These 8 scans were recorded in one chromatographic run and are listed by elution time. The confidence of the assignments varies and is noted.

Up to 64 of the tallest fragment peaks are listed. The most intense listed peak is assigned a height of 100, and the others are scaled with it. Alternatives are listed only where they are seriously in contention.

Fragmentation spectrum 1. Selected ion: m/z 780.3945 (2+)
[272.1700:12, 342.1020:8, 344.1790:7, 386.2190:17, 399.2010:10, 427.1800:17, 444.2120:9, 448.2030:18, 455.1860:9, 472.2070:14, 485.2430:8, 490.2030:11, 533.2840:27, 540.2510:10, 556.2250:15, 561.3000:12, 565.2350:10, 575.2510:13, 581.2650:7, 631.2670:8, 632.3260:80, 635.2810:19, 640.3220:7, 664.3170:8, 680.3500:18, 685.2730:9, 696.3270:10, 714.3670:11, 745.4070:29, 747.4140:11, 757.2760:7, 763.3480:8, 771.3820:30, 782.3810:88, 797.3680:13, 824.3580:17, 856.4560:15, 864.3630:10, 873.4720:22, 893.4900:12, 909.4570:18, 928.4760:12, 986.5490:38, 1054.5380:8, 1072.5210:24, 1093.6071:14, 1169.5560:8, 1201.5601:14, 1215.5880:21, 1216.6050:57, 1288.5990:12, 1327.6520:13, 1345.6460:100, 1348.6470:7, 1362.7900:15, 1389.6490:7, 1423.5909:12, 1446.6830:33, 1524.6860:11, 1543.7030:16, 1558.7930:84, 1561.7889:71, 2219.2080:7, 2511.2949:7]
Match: ITEN[+0.9840]DIQIALDDAK
Confidence in the match: 98%
Residues the ladder does not order: N4-D5, A9-L10, D11-K14
Ions assigned:
[272.1700:12 = ?, 342.1020:8 = ?, 344.1790:7 = b_3, 386.2190:17 = ?, 399.2010:10 = ?, 427.1800:17 = ?, 444.2120:9 = ?, 448.2030:18 = y_4, 455.1860:9 = ?, 472.2070:14 = ?, 485.2430:8 = ?, 490.2030:11 = ?, 533.2840:27 = ?, 540.2510:10 = ?, 556.2250:15 = b_5-H2O, 561.3000:12 = ?, 565.2350:10 = ?, 575.2510:13 = ?, 581.2650:7 = ?, 631.2670:8 = ?, 632.3260:80 = y_6, 635.2810:19 = ?, 640.3220:7 = ?, 664.3170:8 = y_12-H2O++, 680.3500:18 = ?, 685.2730:9 = ?, 696.3270:10 = ?, 714.3670:11 = ?, 745.4070:29 = y_7, 747.4140:11 = ?, 757.2760:7 = ?, 763.3480:8 = ?, 771.3820:30 = parent-H2O++, 782.3810:88 = ?, 797.3680:13 = b_7-H2O, 824.3580:17 = ?, 856.4560:15 = ?, 864.3630:10 = ?, 873.4720:22 = y_8, 893.4900:12 = ?, 909.4570:18 = ?, 928.4760:12 = ?, 986.5490:38 = y_9, 1054.5380:8 = ?, 1072.5210:24 = ?, 1093.6071:14 = ?, 1169.5560:8 = ?, 1201.5601:14 = ?, 1215.5880:21 = ?, 1216.6050:57 = y_11, 1288.5990:12 = ?, 1327.6520:13 = y_12-H2O, 1345.6460:100 = y_12, 1348.6470:7 = ?, 1362.7900:15 = ?, 1389.6490:7 = ?, 1423.5909:12 = ?, 1446.6830:33 = y_13, 1524.6860:11 = ?, 1543.7030:16 = ?, 1558.7930:84 = ?, 1561.7889:71 = ?, 2219.2080:7 = ?, 2511.2949:7 = ?]

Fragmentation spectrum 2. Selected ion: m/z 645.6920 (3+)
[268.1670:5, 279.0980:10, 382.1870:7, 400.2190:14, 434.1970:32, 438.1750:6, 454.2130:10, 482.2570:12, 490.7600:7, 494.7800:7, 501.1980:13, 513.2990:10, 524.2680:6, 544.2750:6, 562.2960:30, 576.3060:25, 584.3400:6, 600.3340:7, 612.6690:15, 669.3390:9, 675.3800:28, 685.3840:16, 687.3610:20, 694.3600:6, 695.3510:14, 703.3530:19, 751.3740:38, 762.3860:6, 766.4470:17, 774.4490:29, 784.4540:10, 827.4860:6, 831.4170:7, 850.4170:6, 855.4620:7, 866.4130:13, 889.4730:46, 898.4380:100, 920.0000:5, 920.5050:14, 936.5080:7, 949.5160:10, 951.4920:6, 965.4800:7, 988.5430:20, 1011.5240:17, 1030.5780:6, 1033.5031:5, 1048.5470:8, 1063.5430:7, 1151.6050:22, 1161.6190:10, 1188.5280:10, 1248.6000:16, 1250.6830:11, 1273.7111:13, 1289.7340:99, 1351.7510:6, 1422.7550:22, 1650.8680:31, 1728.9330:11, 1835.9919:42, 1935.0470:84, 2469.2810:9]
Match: [+57.0215]-VKDLATVYVDVLKDSGR
Confidence in the match: 75%
Other contenders: VK[+57.0215]DLATVYVDVLKDSGR (15%)
These differ only in where the modification sits.
Ions assigned (best match):
[268.1670:5 = b_2-NH3, 279.0980:10 = ?, 382.1870:7 = ?, 400.2190:14 = b_3, 434.1970:32 = y_4, 438.1750:6 = ?, 454.2130:10 = ?, 482.2570:12 = ?, 490.7600:7 = ?, 494.7800:7 = y_9++, 501.1980:13 = ?, 513.2990:10 = b_4, 524.2680:6 = ?, 544.2750:6 = y_5-H2O, 562.2960:30 = y_5, 576.3060:25 = y_10++, 584.3400:6 = b_5, 600.3340:7 = ?, 612.6690:15 = ?, 669.3390:9 = ?, 675.3800:28 = y_6, 685.3840:16 = b_6, 687.3610:20 = ?, 694.3600:6 = ?, 695.3510:14 = ?, 703.3530:19 = ?, 751.3740:38 = ?, 762.3860:6 = ?, 766.4470:17 = b_7-H2O, 774.4490:29 = y_7, 784.4540:10 = b_7, 827.4860:6 = ?, 831.4170:7 = ?, 850.4170:6 = ?, 855.4620:7 = ?, 866.4130:13 = ?, 889.4730:46 = y_8, 898.4380:100 = ?, 920.0000:5 = ?, 920.5050:14 = ?, 936.5080:7 = ?, 949.5160:10 = ?, 951.4920:6 = ?, 965.4800:7 = ?, 988.5430:20 = y_9, 1011.5240:17 = ?, 1030.5780:6 = ?, 1033.5031:5 = ?, 1048.5470:8 = ?, 1063.5430:7 = ?, 1151.6050:22 = y_10, 1161.6190:10 = b_10, 1188.5280:10 = ?, 1248.6000:16 = ?, 1250.6830:11 = y_11, 1273.7111:13 = ?, 1289.7340:99 = ?, 1351.7510:6 = ?, 1422.7550:22 = y_13, 1650.8680:31 = y_15, 1728.9330:11 = ?, 1835.9919:42 = ?, 1935.0470:84 = parent, 2469.2810:9 = ?]

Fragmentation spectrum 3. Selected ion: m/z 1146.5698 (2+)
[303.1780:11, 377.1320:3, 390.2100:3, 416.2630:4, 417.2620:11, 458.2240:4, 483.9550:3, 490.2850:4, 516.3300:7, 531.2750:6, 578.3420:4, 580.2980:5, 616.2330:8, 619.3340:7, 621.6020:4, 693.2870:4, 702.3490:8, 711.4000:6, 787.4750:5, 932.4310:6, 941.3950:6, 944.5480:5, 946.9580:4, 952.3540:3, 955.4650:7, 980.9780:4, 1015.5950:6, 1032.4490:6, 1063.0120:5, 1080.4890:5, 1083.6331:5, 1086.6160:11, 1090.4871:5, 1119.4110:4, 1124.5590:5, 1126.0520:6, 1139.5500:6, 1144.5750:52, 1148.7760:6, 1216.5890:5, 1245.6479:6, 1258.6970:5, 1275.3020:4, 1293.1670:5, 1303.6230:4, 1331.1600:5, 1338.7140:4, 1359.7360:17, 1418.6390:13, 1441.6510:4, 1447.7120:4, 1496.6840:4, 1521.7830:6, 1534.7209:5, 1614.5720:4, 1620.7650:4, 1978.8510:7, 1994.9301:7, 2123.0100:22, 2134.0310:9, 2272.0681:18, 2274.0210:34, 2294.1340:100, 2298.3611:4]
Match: AFLEVN[+0.9840]EEGSEAAASTAVVIAGR
Confidence in the match: 65%
Other contenders: AFLEVNEEGSEAAASTAVVIAGR selected as M+1 (5%); something unlisted (30%)
The 1 Da shift has two readings: isotope or deamidation.
Ions assigned (best match):
[303.1780:11 = y_3, 377.1320:3 = ?, 390.2100:3 = ?, 416.2630:4 = y_4, 417.2620:11 = ?, 458.2240:4 = ?, 483.9550:3 = ?, 490.2850:4 = ?, 516.3300:7 = ?, 531.2750:6 = ?, 578.3420:4 = ?, 580.2980:5 = ?, 616.2330:8 = ?, 619.3340:7 = ?, 621.6020:4 = ?, 693.2870:4 = ?, 702.3490:8 = ?, 711.4000:6 = ?, 787.4750:5 = ?, 932.4310:6 = ?, 941.3950:6 = ?, 944.5480:5 = y_10, 946.9580:4 = ?, 952.3540:3 = ?, 955.4650:7 = ?, 980.9780:4 = y_20++, 1015.5950:6 = y_11, 1032.4490:6 = ?, 1063.0120:5 = ?, 1080.4890:5 = ?, 1083.6331:5 = ?, 1086.6160:11 = y_12, 1090.4871:5 = ?, 1119.4110:4 = ?, 1124.5590:5 = ?, 1126.0520:6 = ?, 1139.5500:6 = ?, 1144.5750:52 = ?, 1148.7760:6 = ?, 1216.5890:5 = ?, 1245.6479:6 = ?, 1258.6970:5 = ?, 1275.3020:4 = ?, 1293.1670:5 = ?, 1303.6230:4 = ?, 1331.1600:5 = ?, 1338.7140:4 = ?, 1359.7360:17 = y_15, 1418.6390:13 = ?, 1441.6510:4 = ?, 1447.7120:4 = ?, 1496.6840:4 = ?, 1521.7830:6 = ?, 1534.7209:5 = ?, 1614.5720:4 = ?, 1620.7650:4 = ?, 1978.8510:7 = ?, 1994.9301:7 = ?, 2123.0100:22 = ?, 2134.0310:9 = ?, 2272.0681:18 = ?, 2274.0210:34 = ?, 2294.1340:100 = ?, 2298.3611:4 = ?]

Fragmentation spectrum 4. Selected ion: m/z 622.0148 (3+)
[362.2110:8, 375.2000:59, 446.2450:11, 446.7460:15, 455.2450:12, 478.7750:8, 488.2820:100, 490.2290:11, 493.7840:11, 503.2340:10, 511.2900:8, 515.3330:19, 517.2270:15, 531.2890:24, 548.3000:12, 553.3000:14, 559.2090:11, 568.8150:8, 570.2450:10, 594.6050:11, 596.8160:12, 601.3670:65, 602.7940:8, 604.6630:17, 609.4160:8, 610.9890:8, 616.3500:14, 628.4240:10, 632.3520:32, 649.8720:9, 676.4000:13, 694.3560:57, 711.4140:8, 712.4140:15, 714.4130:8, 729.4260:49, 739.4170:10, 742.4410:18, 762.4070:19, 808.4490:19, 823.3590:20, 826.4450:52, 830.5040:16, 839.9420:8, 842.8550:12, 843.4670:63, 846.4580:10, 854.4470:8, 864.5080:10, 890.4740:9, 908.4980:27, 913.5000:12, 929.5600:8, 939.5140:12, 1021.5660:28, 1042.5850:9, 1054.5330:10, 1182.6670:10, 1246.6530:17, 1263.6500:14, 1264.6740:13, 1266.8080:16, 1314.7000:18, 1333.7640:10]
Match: KLW[+31.9898]AYLTINQLLAER
Confidence in the match: 85%
Other contenders: something unlisted (15%)
Residues the ladder does not order: K1-A4, L6-T7, A13-R15
Ions assigned:
[362.2110:8 = ?, 375.2000:59 = y_3, 446.2450:11 = ?, 446.7460:15 = ?, 455.2450:12 = ?, 478.7750:8 = y_8++, 488.2820:100 = y_4, 490.2290:11 = ?, 493.7840:11 = ?, 503.2340:10 = ?, 511.2900:8 = b_8++, 515.3330:19 = ?, 517.2270:15 = ?, 531.2890:24 = b_4, 548.3000:12 = ?, 553.3000:14 = ?, 559.2090:11 = ?, 568.8150:8 = ?, 570.2450:10 = ?, 594.6050:11 = ?, 596.8160:12 = ?, 601.3670:65 = y_5, 602.7940:8 = ?, 604.6630:17 = ?, 609.4160:8 = ?, 610.9890:8 = ?, 616.3500:14 = parent-NH3+++, 628.4240:10 = ?, 632.3520:32 = b_10++, 649.8720:9 = ?, 676.4000:13 = ?, 694.3560:57 = b_5, 711.4140:8 = y_6-H2O, 712.4140:15 = ?, 714.4130:8 = ?, 729.4260:49 = y_6, 739.4170:10 = ?, 742.4410:18 = ?, 762.4070:19 = ?, 808.4490:19 = ?, 823.3590:20 = ?, 826.4450:52 = y_7-NH3, 830.5040:16 = ?, 839.9420:8 = ?, 842.8550:12 = ?, 843.4670:63 = y_7, 846.4580:10 = ?, 854.4470:8 = ?, 864.5080:10 = ?, 890.4740:9 = b_7-H2O, 908.4980:27 = b_7, 913.5000:12 = ?, 929.5600:8 = ?, 939.5140:12 = y_8-NH3, 1021.5660:28 = b_8, 1042.5850:9 = ?, 1054.5330:10 = ?, 1182.6670:10 = ?, 1246.6530:17 = b_10-NH3, 1263.6500:14 = b_10, 1264.6740:13 = ?, 1266.8080:16 = ?, 1314.7000:18 = ?, 1333.7640:10 = y_11]

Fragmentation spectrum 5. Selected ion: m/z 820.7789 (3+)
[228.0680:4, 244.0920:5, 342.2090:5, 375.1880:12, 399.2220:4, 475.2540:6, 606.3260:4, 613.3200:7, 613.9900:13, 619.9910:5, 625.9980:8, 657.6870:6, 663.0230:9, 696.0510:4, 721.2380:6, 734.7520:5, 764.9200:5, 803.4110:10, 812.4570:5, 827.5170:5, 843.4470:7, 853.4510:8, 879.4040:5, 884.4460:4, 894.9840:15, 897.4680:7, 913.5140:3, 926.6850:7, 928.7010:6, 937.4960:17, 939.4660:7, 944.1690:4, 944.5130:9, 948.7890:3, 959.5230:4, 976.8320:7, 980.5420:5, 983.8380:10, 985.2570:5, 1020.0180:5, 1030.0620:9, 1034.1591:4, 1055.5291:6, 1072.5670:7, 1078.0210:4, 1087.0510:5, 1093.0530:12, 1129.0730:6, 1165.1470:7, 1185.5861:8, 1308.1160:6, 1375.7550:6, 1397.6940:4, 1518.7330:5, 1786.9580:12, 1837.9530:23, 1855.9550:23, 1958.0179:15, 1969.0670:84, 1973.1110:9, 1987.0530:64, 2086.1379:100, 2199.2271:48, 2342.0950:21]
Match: no reliable match

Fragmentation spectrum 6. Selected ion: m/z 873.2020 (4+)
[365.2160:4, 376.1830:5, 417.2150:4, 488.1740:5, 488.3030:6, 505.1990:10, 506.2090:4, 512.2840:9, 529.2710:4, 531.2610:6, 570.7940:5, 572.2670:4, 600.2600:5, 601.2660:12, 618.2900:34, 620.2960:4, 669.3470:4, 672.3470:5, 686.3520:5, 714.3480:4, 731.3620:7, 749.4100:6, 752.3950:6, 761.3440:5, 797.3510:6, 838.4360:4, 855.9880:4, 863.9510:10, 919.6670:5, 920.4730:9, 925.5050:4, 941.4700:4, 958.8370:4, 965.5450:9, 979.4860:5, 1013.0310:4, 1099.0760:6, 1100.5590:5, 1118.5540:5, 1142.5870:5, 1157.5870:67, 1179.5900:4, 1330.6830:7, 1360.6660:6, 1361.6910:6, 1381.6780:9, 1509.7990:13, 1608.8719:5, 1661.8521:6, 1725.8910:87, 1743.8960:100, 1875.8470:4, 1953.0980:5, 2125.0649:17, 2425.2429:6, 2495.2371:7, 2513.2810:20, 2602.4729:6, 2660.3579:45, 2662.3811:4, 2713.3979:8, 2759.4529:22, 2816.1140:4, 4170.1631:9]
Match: DQFNLIVFSTEATQWRPSLVPASAEN[+0.9840]VNKAR
Confidence in the match: 45%
Other contenders: DQFNLIVFSTEATQWRPSLVPASAENVN[+0.9840]KAR (5%); something unlisted (50%)
These differ only in where the modification sits.
Ions assigned (best match):
[365.2160:4 = ?, 376.1830:5 = ?, 417.2150:4 = ?, 488.1740:5 = b_4-NH3, 488.3030:6 = y_4, 505.1990:10 = b_4, 506.2090:4 = ?, 512.2840:9 = ?, 529.2710:4 = ?, 531.2610:6 = ?, 570.7940:5 = y_11-NH3++, 572.2670:4 = ?, 600.2600:5 = ?, 601.2660:12 = b_5-NH3, 618.2900:34 = b_5, 620.2960:4 = ?, 669.3470:4 = ?, 672.3470:5 = ?, 686.3520:5 = ?, 714.3480:4 = b_6-NH3, 731.3620:7 = b_6, 749.4100:6 = ?, 752.3950:6 = ?, 761.3440:5 = ?, 797.3510:6 = ?, 838.4360:4 = y_23+++, 855.9880:4 = ?, 863.9510:10 = ?, 919.6670:5 = ?, 920.4730:9 = y_25+++, 925.5050:4 = ?, 941.4700:4 = ?, 958.8370:4 = ?, 965.5450:9 = ?, 979.4860:5 = ?, 1013.0310:4 = ?, 1099.0760:6 = ?, 1100.5590:5 = ?, 1118.5540:5 = ?, 1142.5870:5 = ?, 1157.5870:67 = y_11, 1179.5900:4 = ?, 1330.6830:7 = y_24++, 1360.6660:6 = ?, 1361.6910:6 = ?, 1381.6780:9 = ?, 1509.7990:13 = ?, 1608.8719:5 = ?, 1661.8521:6 = ?, 1725.8910:87 = ?, 1743.8960:100 = ?, 1875.8470:4 = ?, 1953.0980:5 = ?, 2125.0649:17 = ?, 2425.2429:6 = ?, 2495.2371:7 = y_23-H2O, 2513.2810:20 = y_23, 2602.4729:6 = ?, 2660.3579:45 = y_24, 2662.3811:4 = ?, 2713.3979:8 = ?, 2759.4529:22 = y_25, 2816.1140:4 = ?, 4170.1631:9 = ?]

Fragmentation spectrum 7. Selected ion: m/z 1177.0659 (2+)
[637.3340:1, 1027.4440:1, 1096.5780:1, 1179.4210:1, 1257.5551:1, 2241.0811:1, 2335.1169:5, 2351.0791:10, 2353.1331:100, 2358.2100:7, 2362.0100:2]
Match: GGGYGSTQATFMVFQALAQYQK
Confidence in the match: 60%
Other contenders: something unlisted (40%)
Ions assigned:
[637.3340:1 = y_5, 1027.4440:1 = b_11, 1096.5780:1 = y_9, 1179.4210:1 = ?, 1257.5551:1 = b_13, 2241.0811:1 = ?, 2335.1169:5 = ?, 2351.0791:10 = ?, 2353.1331:100 = parent, 2358.2100:7 = ?, 2362.0100:2 = ?]

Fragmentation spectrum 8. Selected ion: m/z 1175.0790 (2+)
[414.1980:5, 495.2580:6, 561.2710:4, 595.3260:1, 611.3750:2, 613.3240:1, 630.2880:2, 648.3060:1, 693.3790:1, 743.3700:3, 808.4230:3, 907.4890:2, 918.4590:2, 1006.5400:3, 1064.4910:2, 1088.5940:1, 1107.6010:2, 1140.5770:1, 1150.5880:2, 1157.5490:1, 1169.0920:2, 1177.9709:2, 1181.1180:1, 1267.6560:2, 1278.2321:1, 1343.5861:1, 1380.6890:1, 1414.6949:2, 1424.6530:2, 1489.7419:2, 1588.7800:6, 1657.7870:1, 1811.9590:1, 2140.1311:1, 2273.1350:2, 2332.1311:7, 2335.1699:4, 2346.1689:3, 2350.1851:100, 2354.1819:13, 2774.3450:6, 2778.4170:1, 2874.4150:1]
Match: [+57.0215]-INEFSISSFC[+57.0215]TVVDVVNFSK
Confidence in the match: 70%
Other contenders: something unlisted (30%)
Ions assigned:
[414.1980:5 = b_3, 495.2580:6 = y_4, 561.2710:4 = b_4, 595.3260:1 = ?, 611.3750:2 = ?, 613.3240:1 = ?, 630.2880:2 = b_5-H2O, 648.3060:1 = b_5, 693.3790:1 = ?, 743.3700:3 = b_6-H2O, 808.4230:3 = y_7, 907.4890:2 = y_8, 918.4590:2 = ?, 1006.5400:3 = y_9, 1064.4910:2 = b_9-H2O, 1088.5940:1 = ?, 1107.6010:2 = y_10, 1140.5770:1 = ?, 1150.5880:2 = ?, 1157.5490:1 = ?, 1169.0920:2 = ?, 1177.9709:2 = ?, 1181.1180:1 = ?, 1267.6560:2 = y_11, 1278.2321:1 = ?, 1343.5861:1 = b_11, 1380.6890:1 = ?, 1414.6949:2 = y_12, 1424.6530:2 = b_12-H2O, 1489.7419:2 = ?, 1588.7800:6 = y_14, 1657.7870:1 = ?, 1811.9590:1 = ?, 2140.1311:1 = ?, 2273.1350:2 = ?, 2332.1311:7 = ?, 2335.1699:4 = ?, 2346.1689:3 = ?, 2350.1851:100 = ?, 2354.1819:13 = ?, 2774.3450:6 = ?, 2778.4170:1 = ?, 2874.4150:1 = ?]

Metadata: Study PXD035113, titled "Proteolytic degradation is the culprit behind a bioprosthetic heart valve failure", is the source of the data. The sample was obtained from Homo sapiens. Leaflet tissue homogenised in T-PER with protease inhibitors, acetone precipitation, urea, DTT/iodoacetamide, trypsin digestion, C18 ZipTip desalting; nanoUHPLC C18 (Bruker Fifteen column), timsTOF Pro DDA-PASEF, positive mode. Cleavage enzyme: trypsin.